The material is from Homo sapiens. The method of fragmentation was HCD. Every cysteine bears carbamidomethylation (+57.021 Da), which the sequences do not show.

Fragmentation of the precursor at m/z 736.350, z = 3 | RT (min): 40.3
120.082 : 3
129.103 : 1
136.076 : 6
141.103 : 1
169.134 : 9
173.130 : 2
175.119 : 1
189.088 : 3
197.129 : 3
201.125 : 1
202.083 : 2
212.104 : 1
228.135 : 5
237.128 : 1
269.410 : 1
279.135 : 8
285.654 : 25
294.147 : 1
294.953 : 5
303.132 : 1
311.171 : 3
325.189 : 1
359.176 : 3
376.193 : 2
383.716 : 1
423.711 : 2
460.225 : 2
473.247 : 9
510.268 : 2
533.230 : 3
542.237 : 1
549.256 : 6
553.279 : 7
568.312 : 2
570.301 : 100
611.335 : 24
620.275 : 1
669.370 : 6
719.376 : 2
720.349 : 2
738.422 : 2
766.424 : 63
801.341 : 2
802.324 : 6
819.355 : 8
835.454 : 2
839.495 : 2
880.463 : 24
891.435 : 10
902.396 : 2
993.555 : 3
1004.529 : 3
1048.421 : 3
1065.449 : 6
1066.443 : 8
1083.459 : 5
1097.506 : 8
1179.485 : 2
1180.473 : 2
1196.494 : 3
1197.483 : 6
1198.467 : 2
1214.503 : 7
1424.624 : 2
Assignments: imm Y = 136.076, internal PV-CO = 169.134, y1 = 175.119, b2 = 189.088, internal PV = 197.129, internal NS = 202.083, internal NP = 212.104, internal NI = 228.135, y5(2+) = 237.128, y6(2+) = 285.654, b3 = 303.132, internal NPV = 311.171, internal INP = 325.189, internal MIN = 359.176, y4 = 376.193, y8(2+) = 383.716, internal TMIN = 460.225, y5 = 473.247, y6-NH3 = 553.279, y6 = 570.301, y7 = 669.370, y8 = 766.424, b8-H2O = 801.341, b8-NH3 = 802.324, b8 = 819.355, y9 = 880.463, y10 = 993.555, b10-H2O = 1065.449, b10-NH3 = 1066.443, b10 = 1083.459, b11-H2O = 1196.494, b11-NH3 = 1197.483, b11 = 1214.503
Call: STNSSDNIYTMINPVPPGGSR (99%)
Modified residues: none
Elemental formula: C92H147N27O34S
Monoisotopic mass: 2206.0324 Da
Explained intensity: 76%
Cleavages seen: 12 of 20
Neutral mass: 2206.028 Da